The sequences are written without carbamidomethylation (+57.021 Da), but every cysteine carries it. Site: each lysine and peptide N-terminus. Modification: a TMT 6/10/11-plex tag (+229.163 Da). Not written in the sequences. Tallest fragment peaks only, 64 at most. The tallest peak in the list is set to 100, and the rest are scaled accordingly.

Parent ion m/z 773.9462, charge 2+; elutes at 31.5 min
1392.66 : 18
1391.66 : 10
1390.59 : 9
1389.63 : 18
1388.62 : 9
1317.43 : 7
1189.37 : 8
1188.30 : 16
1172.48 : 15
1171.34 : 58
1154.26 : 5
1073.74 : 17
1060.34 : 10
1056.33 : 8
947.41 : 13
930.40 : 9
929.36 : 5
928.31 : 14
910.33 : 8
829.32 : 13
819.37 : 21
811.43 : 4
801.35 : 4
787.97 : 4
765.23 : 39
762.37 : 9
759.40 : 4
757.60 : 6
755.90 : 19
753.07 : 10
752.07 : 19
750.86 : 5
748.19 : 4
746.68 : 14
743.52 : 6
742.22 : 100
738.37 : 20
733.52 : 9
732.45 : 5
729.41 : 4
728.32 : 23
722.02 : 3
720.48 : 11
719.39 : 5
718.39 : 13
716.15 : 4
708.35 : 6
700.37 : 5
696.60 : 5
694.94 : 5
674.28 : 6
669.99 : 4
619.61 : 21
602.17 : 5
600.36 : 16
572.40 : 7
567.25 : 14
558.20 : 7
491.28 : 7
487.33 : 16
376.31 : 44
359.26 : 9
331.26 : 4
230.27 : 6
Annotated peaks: y1 = 376.31 | y2 = 491.28 | y4 = 718.39 | y5 = 819.37 | y6 = 947.41 | y7 = 1060.34 | b1 = 359.26 | b2 = 487.33 | b3 = 600.36 | b4 = 728.32 | b5 = 829.32 | b6 = 928.31 | b7 = 1056.33 | b8 = 1171.34 | y3-NH3 = 602.17 | y6-NH3 = 930.40 | b5-H2O = 811.43 | b6-H2O = 910.33 | a1 = 331.26 | a3 = 572.40 | precursor-H2O++ = 765.23 | y4 13C = 719.39 | b4 13C = 729.41 | b8 13C = 1172.48
Candidates, best first:
  EQLQTVQDK (99%)
Modified residues: only the fixed ones
Elemental formula: C61[13C]8H117N15[15N]2O22
Error: +0.7 ppm
Bond coverage: 8 of 8
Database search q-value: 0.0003
From protein: Ankyrin-2 (ANK2, Q01484)
Location: 1653-1661
Neutral mass: 1545.878 Da

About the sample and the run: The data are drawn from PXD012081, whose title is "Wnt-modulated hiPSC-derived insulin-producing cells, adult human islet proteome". Biological source: Homo sapiens. Experimental condition: run type: fraction series; material: hiPSC-derived pancreatic endocrine cells and adult pancreatic islets (mixed in TMT pool); extract: basic pH reversed-phase peptide fraction. Proteolysis: trypsin. The instrument in this experiment was Orbitrap Fusion; ions were fragmented by CID. Low-resolution MS/MS; allow 0.5 m/z on fragment masses.